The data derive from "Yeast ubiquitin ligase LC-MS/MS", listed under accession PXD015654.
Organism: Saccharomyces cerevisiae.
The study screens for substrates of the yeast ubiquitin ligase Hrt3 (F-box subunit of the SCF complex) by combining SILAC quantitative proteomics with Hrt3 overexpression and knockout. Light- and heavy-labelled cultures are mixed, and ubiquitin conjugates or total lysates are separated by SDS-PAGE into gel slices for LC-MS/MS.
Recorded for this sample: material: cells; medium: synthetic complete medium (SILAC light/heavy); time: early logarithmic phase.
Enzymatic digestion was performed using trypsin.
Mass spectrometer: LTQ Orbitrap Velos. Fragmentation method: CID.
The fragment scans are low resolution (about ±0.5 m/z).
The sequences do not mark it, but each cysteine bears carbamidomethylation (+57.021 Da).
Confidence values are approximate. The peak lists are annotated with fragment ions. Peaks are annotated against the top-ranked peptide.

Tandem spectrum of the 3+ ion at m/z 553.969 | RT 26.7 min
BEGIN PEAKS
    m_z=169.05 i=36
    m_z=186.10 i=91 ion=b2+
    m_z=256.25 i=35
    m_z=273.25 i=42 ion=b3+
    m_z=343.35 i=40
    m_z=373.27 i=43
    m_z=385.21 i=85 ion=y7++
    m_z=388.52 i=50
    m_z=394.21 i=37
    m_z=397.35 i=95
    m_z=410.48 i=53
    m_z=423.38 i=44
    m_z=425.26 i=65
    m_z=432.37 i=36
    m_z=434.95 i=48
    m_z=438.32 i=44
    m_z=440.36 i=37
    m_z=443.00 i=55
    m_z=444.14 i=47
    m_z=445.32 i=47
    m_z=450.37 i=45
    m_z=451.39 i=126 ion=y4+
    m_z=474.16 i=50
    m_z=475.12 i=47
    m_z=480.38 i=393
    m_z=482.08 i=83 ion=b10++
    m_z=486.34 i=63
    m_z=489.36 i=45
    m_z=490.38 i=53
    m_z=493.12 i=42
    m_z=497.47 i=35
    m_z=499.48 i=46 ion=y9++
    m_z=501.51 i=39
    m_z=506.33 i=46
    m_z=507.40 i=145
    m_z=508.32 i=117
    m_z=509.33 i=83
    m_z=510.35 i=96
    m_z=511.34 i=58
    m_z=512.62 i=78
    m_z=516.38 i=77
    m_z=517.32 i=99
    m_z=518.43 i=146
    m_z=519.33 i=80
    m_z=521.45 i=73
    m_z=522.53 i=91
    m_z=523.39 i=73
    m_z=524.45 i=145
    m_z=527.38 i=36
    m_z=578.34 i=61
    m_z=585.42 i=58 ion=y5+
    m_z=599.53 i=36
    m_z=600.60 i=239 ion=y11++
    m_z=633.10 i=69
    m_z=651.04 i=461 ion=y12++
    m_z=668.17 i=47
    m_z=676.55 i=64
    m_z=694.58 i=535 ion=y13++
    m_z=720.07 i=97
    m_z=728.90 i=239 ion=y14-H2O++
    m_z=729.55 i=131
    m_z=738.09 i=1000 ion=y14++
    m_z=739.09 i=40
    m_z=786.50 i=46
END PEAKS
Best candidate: ANSSTTTLDAIK(+6)PNSK(+6) [very high]
Modified residues: a heavy SILAC label on K12 and a heavy SILAC label on K16 | Intensity explained: 45% | Bonds covered: 9 of 15 | Measured neutral mass: 1658.885 Da | Residues the ladder does not order: A1-N2, L8-D9, P13-K16